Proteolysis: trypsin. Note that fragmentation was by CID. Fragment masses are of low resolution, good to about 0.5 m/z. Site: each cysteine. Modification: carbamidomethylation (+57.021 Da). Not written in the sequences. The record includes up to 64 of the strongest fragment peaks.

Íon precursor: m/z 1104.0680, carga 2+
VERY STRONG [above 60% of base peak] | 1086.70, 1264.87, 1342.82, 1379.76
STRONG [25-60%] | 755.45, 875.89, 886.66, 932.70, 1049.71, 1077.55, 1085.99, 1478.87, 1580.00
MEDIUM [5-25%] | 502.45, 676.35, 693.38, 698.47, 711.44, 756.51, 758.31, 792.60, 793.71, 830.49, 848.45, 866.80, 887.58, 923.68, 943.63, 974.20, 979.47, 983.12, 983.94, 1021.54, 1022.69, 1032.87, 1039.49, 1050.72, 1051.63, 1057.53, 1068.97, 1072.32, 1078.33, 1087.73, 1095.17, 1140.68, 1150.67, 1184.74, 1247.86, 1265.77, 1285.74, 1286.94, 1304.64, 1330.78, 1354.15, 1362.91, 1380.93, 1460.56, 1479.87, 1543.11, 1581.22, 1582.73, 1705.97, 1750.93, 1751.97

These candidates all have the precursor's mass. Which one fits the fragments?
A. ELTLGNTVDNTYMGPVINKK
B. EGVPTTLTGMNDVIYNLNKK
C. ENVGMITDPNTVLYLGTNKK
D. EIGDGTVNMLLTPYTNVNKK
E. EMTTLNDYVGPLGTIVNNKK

ELTLGNTVDNTYMGPVINKK, listed as A.

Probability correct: 99%
Assigned peaks: y4 at 502.45; y6 at 698.47; b7-H2O at 711.44; y7 at 755.45; y7 isotope at 756.51; y8 at 886.66; y8 isotope at 887.58; y17^2 at 932.70; b9 at 943.63; y18^2 at 983.12; b10-H2O or y19^2 at 1039.49; y9 at 1049.71; y9 isotope at 1050.72; b10 at 1057.53; precursor-H2O^2 at 1095.17; b11-H2O at 1140.68; y10 at 1150.67; y11-NH3 at 1247.86; y11 at 1264.87; y11 isotope at 1265.77; b12-NH3 at 1304.64; y12 at 1379.76; y12 isotope at 1380.93; y13 at 1478.87; y13 isotope at 1479.87; y14 at 1580.00; b16 at 1705.97; y16 at 1750.93; y16 isotope at 1751.97